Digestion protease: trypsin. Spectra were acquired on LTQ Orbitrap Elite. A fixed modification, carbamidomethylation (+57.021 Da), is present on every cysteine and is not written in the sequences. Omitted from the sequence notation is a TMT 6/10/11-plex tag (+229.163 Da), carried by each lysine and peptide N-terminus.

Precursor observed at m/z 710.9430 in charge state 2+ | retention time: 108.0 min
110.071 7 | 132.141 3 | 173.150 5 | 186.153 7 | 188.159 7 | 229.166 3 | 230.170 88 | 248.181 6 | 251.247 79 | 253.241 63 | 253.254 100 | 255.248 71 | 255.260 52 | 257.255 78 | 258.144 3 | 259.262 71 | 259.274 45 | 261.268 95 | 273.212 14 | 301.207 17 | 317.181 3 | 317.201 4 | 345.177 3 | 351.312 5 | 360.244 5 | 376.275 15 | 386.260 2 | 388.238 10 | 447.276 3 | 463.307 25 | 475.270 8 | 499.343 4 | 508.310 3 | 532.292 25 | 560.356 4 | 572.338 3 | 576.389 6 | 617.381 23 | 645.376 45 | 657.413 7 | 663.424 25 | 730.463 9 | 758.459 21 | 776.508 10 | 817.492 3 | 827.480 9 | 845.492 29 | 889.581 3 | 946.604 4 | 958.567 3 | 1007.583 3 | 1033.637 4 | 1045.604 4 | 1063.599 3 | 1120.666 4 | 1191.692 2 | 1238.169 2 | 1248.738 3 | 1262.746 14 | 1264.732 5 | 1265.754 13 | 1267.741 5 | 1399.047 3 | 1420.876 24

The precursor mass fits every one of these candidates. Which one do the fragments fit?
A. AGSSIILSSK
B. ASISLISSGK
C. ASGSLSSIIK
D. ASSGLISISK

D, that is, ASSGLISISK.

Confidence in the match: very high
Fragment matches: y1 (376.275); y2 (463.307); y3 (576.389); y4 (663.424); y5 (776.508); y6 (889.581); y7 (946.604); y8 (1033.637); y9 (1120.666); b1 (301.207); b2 (388.238); b3 (475.270); b4 (532.292); b5 (645.376); b6 (758.459); b7 (845.492); b8 (958.567); b9 (1045.604); b7-H2O (827.480); a1 (273.212); a2 (360.244); a3 (447.276); a5 (617.381); a6 (730.463); a7 (817.492); p (1420.876); internal SGL (258.144); internal SSGL (345.177); tag ion (230.170)